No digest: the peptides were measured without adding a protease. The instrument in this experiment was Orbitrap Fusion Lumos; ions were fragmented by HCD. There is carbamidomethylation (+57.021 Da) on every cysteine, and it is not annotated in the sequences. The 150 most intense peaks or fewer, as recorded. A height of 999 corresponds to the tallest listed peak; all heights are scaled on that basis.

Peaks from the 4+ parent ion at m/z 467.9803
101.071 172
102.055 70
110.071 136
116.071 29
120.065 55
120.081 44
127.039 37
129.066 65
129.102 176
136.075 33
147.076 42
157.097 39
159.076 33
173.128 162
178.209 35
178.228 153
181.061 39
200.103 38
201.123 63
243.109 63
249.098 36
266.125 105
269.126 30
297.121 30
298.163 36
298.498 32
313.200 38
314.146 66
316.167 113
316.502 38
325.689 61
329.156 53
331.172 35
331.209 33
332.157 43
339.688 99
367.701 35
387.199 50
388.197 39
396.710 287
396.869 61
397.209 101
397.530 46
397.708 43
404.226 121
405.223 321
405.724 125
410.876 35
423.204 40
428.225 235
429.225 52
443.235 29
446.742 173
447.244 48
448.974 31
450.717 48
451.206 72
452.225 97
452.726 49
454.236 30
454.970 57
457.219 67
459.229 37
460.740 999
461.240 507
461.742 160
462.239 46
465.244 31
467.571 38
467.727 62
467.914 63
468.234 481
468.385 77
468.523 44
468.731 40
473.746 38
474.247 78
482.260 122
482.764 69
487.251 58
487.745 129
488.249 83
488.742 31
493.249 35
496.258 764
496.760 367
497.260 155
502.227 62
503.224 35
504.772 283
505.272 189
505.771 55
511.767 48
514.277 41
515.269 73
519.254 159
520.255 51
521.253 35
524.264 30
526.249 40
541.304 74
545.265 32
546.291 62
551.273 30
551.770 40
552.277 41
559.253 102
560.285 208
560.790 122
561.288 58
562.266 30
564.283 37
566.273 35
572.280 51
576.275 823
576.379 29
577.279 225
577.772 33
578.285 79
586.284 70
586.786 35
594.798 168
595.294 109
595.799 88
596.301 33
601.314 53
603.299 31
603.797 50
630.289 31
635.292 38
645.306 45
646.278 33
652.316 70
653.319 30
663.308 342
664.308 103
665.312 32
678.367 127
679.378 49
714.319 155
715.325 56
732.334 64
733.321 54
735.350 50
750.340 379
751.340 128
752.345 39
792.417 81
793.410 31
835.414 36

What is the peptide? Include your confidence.
1. GVRDLHNQAQSSGDRQT [99%]

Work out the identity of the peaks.
imm(Q)	101.071
y1-H2O	102.055
imm(H)	110.071
y1	120.065
a2	129.102
b2	157.097
internal QA	200.103
internal NQ	243.109
b3	313.200
internal NQA	314.146
internal GDR	329.156
b9³⁺	331.172
y6²⁺	332.157
b6²⁺	339.688
y3-NH3	387.199
b7-NH3²⁺	388.197
b7²⁺	396.710
b7²⁺ iso1	397.209
b7²⁺ iso2	397.708
y3	404.226
b4	428.225
b4 iso1	429.225
internal HNQA	451.206
b8-NH3²⁺	452.225
b8-NH3²⁺ iso1	452.726
internal GDRQ	457.219
b8²⁺	460.740
b8²⁺ iso1	461.240
b8²⁺ iso2	461.742
b8²⁺ iso3	462.239
b9-H2O²⁺	487.251
b9-NH3²⁺	487.745
b9-NH3²⁺ iso1	488.249
internal LHNQ	493.249
b9²⁺	496.258
b9²⁺ iso1	496.760
b9²⁺ iso2	497.260
y4-NH3	502.227
y4	519.254
y4 iso1	520.255
b5	541.304
b10-NH3²⁺	551.770
b10-NH3²⁺ iso1	552.277
y5-NH3	559.253
b10²⁺	560.285
b10²⁺ iso1	560.790
b10²⁺ iso2	561.288
y5	576.275
y5 iso1	577.279
y5 iso2	578.285
b11-H2O²⁺	594.798
b11²⁺	603.797
y6-H2O	645.306
y6-NH3	646.278
y6	663.308
y6 iso1	664.308
y6 iso2	665.312
b6	678.367
y7-H2O	732.334
y7-NH3	733.321
y7	750.340
y7 iso1	751.340
y7 iso2	752.345
b7	792.417